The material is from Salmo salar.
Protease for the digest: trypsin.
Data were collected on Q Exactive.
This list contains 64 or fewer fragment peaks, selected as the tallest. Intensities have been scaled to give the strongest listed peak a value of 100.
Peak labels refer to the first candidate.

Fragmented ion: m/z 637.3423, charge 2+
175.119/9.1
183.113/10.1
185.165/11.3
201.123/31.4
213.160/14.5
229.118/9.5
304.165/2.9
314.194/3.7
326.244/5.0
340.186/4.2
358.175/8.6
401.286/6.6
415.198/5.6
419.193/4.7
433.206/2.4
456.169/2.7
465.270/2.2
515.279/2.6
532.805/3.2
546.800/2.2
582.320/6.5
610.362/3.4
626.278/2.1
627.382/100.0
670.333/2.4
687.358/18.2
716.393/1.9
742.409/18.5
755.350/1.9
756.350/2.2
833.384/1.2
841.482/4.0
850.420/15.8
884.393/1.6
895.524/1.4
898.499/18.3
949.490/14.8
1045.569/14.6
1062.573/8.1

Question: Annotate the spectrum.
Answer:
175.12	y1
201.12	a2
229.12	b2
304.17	int. VFG
314.19	y5++
340.19	int. PEL
358.18	b3-H2O
401.29	y3
415.20	b4-H2O
419.19	int. FGVD
433.21	b4
610.36	y5-NH3
627.38	y5
742.41	y6
841.48	y7
898.50	y8
1045.57	y9

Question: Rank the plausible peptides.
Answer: EVFGVDPELIR (firm)
Likely interfering peptide: VLIVYPWTQR (2+), giving b2 213.16, b3 326.24, y5 687.36, y6 850.42, y7 949.49, y8 1062.57